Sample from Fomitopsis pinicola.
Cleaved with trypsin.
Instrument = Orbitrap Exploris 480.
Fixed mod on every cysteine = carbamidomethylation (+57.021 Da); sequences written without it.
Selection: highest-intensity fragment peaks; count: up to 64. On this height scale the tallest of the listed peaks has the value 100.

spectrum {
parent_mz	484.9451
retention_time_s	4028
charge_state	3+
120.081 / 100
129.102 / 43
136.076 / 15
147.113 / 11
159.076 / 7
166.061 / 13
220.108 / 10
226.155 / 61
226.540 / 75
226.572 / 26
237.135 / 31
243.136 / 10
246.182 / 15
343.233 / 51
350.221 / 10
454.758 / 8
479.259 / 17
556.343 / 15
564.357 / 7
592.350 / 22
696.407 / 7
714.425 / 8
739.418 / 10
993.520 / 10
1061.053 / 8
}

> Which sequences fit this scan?
* VHLELFGTGGVPKV (confident, 99%)

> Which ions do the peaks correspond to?
120.081 = F immonium, 159.076 = int(GT), 226.155 = int(PK), 237.135 = b2, 243.136 = int(LE), 246.182 = y2, 343.233 = y3, 350.221 = b3, 479.259 = b4, 556.343 = y6, 564.357 = a5, 592.350 = b5, 696.407 = y8-H2O, 714.425 = y8, 739.418 = b6, 993.520 = b10-H2O

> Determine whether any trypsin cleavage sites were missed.
The missed-cleavage count is 1, with no cut after K13.

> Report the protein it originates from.
nitric oxide dioxygenase (FOMPIDRAFT_1133164, S8DUY9, Fomitopsis schrenkii), residues 403 to 416.

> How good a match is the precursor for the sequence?
Error in ppm: -0.1 (calculated m/z 484.9452).

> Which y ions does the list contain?
y2, y3, y6 and y8.